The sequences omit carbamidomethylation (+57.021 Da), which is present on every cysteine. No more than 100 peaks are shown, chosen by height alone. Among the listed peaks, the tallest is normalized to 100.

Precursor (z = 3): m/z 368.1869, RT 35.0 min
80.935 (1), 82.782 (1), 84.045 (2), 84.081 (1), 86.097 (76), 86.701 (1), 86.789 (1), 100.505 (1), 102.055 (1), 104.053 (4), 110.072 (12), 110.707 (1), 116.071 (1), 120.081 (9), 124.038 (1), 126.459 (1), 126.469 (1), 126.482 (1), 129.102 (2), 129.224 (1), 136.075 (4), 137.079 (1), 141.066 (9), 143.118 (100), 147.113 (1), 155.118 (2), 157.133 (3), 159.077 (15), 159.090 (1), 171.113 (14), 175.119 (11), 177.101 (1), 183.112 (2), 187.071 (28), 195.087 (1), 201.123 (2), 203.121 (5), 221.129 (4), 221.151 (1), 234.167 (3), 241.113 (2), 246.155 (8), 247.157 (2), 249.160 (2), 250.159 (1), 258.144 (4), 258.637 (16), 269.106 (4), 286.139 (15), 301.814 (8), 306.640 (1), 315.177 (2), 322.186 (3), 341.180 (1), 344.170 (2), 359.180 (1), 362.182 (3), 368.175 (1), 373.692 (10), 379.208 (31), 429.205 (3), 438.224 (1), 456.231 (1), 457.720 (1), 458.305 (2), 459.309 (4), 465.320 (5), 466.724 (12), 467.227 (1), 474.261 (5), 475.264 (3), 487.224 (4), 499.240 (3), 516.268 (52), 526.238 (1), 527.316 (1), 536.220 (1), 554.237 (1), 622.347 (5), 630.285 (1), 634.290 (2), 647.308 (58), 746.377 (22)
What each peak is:
175.119 y1 +R
322.186 y2 +F
379.208 y3 +G
516.268 y4 +H
258.637 y4(2+)
647.308 y5 +M
746.377 y6 +V
373.692 y6(2+)
466.724 y8(2+) +GE
171.113 b2 +GL
499.240 y4-NH3
630.285 y5-NH3
429.205 y7-H2O(2+)
457.720 y8-H2O(2+)
143.118 a2
362.182 precursor-H2O(3+)
159.077 internal-GE-CO
187.071 internal-GE
195.087 internal-HG
241.113 internal-MH-CO
269.106 internal-MH
286.139 internal-GEV
368.175 internal-VMH
84.045 imm E-H2O
86.097 imm L/I
102.055 imm E
104.053 imm M
110.072 imm H
120.081 imm F
467.227 y8(2+) M+1
Rank 1: GLGEVMHGFR
Estimated confidence: 99%
Not ruled out: none close
Modified residues: none | Elemental formula: C48H75N15O13S | Calculated monoisotopic mass: 1101.5389 Da | Mass error: -0.1 ppm | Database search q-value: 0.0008 | Protein match: alpha-glucosidase (SMACR_05780, A0A8S8ZEP9) | Position in protein: 406-415 | Organism: Sordaria macrospora | Order taken from the database: G1-L2, G3-E4

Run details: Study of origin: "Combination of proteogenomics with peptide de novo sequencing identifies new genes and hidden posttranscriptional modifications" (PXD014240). The sample was sourced from Sordaria macrospora. Sample details: strain: R19027 (wild type); genotype: wild type; genome: PRJNA391581; material: mycelium; time: 7 days; medium: BMM liquid medium; method: trypsin digestion, pH 8. Proteolysis: trypsin.